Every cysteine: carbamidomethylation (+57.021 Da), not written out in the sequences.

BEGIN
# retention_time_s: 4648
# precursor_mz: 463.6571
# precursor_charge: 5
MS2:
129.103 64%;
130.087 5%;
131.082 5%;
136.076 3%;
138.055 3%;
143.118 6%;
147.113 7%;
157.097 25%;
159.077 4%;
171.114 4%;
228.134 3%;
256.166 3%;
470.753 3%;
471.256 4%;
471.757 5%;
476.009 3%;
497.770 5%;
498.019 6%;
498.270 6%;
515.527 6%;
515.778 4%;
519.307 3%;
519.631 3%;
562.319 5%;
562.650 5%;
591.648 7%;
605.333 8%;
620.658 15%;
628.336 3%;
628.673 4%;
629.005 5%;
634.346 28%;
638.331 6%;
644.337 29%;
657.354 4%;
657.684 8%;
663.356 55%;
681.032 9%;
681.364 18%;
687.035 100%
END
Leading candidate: VGVASSEELARQRGVLERTEK 90%
Chemical formula: C96H168N32O34; Calculated mass: 2313.2401 Da; Matched intensity: 73%; Backbone bonds with an ion: 8 of 20; Source protein: Synaptosomal-associated protein 29 (SNAP29, O95721); Position in protein: 73-93; Taxon: Homo sapiens; Measured neutral mass: 2313.249 Da
Ion assignments: a2 (129.103), y1-17 (130.087), AS-28 internal (131.082), VA-28 internal (143.118), y1 (147.113), b2 (157.097), AS internal (159.077), VA internal (171.114), GVA internal (228.134), b3 (256.166), y13^3+ (519.307), y14^3+ (562.319), y14^3+ iso1 (562.650), y15^3+ (605.333), y16^3+ (634.346), y5-18 (644.337), y17^3+ (663.356), y18^3+ (687.035)

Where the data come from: In terms of species, the sample is from Homo sapiens. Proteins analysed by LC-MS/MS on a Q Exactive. The sample: method: Q Exactive, LC-MS/MS. The proteins were cleaved with trypsin. How were the ions fragmented? By HCD.